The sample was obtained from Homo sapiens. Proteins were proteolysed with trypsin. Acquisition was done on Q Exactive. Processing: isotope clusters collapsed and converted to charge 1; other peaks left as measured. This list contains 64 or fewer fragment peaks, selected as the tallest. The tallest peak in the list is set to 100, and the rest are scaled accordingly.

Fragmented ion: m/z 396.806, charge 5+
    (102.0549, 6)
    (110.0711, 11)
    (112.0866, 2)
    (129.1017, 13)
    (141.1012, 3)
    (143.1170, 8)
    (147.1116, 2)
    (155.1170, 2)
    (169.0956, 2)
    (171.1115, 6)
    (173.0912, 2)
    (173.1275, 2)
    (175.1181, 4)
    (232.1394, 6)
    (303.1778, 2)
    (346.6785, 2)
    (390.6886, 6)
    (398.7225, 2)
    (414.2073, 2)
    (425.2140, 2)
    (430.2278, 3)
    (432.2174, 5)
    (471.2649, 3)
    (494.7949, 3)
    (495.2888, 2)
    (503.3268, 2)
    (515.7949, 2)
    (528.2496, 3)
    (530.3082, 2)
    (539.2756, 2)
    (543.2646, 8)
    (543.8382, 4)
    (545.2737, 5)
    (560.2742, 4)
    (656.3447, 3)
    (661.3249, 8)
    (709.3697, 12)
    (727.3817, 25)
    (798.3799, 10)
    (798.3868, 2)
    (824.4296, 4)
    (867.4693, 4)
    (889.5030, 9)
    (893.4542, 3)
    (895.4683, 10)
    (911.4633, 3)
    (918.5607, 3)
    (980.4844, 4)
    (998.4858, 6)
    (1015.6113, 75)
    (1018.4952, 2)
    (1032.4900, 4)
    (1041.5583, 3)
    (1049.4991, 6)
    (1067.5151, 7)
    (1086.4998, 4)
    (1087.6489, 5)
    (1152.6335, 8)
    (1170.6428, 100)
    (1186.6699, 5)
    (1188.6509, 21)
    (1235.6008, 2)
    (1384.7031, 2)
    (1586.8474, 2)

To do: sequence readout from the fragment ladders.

Converting the precursor at m/z 396.806 (5+) to neutral mass gives 1978.994 Da.

y-ion ladder, read starting at the C-terminus, from H2O plus a proton (19.018):
y1 175.1181: +156.1003 = R
y2 232.1394: +57.0213 = G
y3 303.1778: +71.0384 = A
y4 432.2174: +129.0396 = E
y5 560.2742: +128.0568 = Q
y6 661.3249: +101.0507 = T
y7 798.3868: +137.0619 = H
y8 911.4633: +113.0765 = L/I
Going from the last y ion to the whole peptide (MH+): 1068.54 = a stretch that the mass alone does not identify

The b series is read from the N-terminus and starts from a proton (1.007):
b ion 414.2073: +413.2000 = a stretch that the mass alone does not identify
b ion 528.2496: +114.0423 = tentatively N, or G + G
b ion 656.3447: +128.0951 = K
b ion 727.3817: +71.0370 = A
b ion 824.4296: +97.0479 = P
b ion 895.4683: +71.0387 = A

From b 895.4683, y 911.4633 and the neutral mass: 174.08 = tentatively S + S

What the steps support is <gap 413.2000><gap 114.0423>KAPA<gap 174.08>LHTQEAGR; they leave the rest open. Mass does not tell L from I, so L stands for either.

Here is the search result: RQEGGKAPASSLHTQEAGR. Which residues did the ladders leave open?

413.2000 = RQE (calculated 413.202)
114.0423 = GG (calculated 114.043)
174.08 = SS (calculated 174.064)
Peptide mass: 1978.993 Da (calculated).

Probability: 99%
Annotation: 175.1181: y1, 232.1394: y2, 303.1778: y3, 432.2174: y4, 560.2742: y5, 661.3249: y6, 798.3868: y7, 911.4633: y8, 543.2646: y10^2+, 414.2073: b3, 528.2496: b5, 656.3447: b6, 727.3817: b7, 824.4296: b8, 895.4683: b9, 390.6886: y7-H2O^2+, 893.4542: y8-H2O, 980.4844: y9-H2O, 1067.5151: y10-H2O, 1235.6008: y12-H2O, 709.3697: b7-H2O, 867.4693: a9, 425.2140: internal SSLH, 102.0549: immonium E, 110.0711: immonium H, 112.0866: immonium R-NH3